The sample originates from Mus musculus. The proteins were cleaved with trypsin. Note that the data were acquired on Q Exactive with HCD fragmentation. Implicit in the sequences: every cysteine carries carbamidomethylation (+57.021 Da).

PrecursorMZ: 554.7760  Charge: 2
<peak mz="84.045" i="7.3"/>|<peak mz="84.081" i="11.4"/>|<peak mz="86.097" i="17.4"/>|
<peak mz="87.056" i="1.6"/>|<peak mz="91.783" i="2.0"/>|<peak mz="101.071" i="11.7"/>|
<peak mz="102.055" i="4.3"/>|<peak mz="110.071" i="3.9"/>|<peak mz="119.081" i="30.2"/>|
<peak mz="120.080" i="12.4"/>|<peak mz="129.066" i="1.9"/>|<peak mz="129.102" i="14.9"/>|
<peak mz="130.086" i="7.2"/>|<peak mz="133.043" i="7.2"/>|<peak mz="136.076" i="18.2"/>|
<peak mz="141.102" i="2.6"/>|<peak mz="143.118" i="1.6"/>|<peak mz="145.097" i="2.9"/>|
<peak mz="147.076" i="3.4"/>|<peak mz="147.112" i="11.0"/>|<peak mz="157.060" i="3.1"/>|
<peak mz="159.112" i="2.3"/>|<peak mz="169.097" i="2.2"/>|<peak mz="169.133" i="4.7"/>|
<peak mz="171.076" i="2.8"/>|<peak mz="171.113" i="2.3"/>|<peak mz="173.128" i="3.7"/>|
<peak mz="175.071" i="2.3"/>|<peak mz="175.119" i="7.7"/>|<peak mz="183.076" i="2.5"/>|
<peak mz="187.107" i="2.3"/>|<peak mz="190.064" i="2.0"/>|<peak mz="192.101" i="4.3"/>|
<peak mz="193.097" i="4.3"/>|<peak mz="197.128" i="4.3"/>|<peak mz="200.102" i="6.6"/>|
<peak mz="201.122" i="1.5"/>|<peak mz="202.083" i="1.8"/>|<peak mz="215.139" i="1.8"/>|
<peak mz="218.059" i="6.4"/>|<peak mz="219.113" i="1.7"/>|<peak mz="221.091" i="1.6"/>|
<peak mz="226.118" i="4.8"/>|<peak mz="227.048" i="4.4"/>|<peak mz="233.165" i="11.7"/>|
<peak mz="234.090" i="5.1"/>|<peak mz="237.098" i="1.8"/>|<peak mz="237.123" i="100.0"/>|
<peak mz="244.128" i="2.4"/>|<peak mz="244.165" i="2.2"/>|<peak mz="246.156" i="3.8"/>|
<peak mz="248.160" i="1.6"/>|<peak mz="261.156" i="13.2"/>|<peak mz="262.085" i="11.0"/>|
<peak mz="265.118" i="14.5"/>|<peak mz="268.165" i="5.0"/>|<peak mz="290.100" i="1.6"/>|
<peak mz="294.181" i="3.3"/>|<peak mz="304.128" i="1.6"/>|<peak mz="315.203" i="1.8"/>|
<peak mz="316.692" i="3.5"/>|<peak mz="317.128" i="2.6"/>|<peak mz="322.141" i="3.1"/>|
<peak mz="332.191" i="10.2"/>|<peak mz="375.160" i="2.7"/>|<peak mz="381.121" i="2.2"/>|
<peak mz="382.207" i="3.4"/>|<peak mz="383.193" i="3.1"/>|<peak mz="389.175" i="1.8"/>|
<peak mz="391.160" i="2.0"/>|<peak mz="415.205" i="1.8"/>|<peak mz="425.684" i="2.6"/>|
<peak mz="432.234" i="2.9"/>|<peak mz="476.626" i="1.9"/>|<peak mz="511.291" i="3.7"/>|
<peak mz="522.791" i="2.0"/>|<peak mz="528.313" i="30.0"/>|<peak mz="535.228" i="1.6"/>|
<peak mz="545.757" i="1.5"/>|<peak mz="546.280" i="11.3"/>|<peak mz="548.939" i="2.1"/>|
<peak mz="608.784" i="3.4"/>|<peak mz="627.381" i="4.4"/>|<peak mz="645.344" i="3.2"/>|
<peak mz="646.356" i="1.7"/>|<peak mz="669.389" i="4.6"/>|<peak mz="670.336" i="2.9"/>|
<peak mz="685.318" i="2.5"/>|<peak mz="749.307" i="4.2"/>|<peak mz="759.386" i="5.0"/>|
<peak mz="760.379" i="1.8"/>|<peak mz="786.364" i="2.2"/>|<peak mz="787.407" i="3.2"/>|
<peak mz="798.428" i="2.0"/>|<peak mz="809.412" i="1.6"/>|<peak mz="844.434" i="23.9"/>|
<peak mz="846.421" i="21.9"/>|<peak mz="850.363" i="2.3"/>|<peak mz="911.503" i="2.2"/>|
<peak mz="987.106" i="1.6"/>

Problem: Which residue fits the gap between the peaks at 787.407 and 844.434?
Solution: They sit 57.027 apart, and that matches glycine (G) (residue mass 57.021).

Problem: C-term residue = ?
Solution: K, lysine.

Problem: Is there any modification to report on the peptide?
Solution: No, none to report.

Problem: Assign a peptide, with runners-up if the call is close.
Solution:
1. TYGCVPVANK - 99%

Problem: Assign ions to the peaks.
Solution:
  84.081 imm K-NH3
  87.056 imm N
  129.102 y1-H2O
  130.086 y1-NH3
  133.043 imm C(cam)
  136.076 imm Y
  147.112 y1
  237.123 a2
  244.128 y2-NH3
  261.156 y2
  265.118 b2
  268.165 internal PVA
  304.128 b3-H2O
  317.128 internal GCV
  322.141 b3
  332.191 y3
  381.121 internal YGC
  382.207 internal PVAN
  511.291 y5-NH3
  528.313 y5
  627.381 y6
  787.407 y7
  844.434 y8
Apparently also in the isolation window: TCSNVNWAR/2 at m/z 554.25, with y1 175.119, y2 246.156, b2 262.085, y3 432.234, y4 546.280, y5 645.344, y6 759.386, y7 846.421